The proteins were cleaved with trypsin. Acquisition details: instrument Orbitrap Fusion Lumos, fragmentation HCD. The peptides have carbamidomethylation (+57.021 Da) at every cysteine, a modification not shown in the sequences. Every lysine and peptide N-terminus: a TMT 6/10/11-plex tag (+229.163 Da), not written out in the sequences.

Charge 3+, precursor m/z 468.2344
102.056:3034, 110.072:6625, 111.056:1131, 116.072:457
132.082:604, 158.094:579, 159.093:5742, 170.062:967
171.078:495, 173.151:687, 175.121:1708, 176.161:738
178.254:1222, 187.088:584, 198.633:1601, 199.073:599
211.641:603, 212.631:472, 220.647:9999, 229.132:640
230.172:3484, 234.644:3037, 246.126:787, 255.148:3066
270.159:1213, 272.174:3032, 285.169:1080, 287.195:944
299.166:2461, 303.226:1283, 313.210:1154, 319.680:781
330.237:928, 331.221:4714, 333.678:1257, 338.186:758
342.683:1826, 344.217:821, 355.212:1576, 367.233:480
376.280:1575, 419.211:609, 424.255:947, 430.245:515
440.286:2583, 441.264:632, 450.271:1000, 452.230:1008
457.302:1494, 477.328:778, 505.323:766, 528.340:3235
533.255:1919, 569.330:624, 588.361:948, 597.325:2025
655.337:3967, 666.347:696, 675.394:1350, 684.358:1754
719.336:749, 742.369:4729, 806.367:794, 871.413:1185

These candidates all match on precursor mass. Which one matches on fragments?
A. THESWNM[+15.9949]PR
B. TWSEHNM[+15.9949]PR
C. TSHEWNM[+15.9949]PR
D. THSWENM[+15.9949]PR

A; THESWNM[+15.9949]PR. How many b and y ions does each candidate match? 12 for A, 5 for B, 8 for C and 6 for D.

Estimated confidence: 99%
Fragment assignments:
102.056	imm. E
110.072	imm. H
158.094	y1-NH3
159.093	imm. W
175.121	y1
230.172	whole tag
234.644	b2²⁺
255.148	y2-NH3
272.174	y2
299.166	b3²⁺
303.226	a1
331.221	b1
333.678	b4-H2O²⁺
342.683	b4²⁺
355.212	y3-CH4SO
419.211	y3
440.286	a2
450.271	b2-H2O
533.255	y4
569.330	a3
597.325	b3
655.337	y5-CH4SO
666.347	b4-H2O
684.358	b4
719.336	y5
742.369	y6-CH4SO
806.367	y6
871.413	y7-CH4SO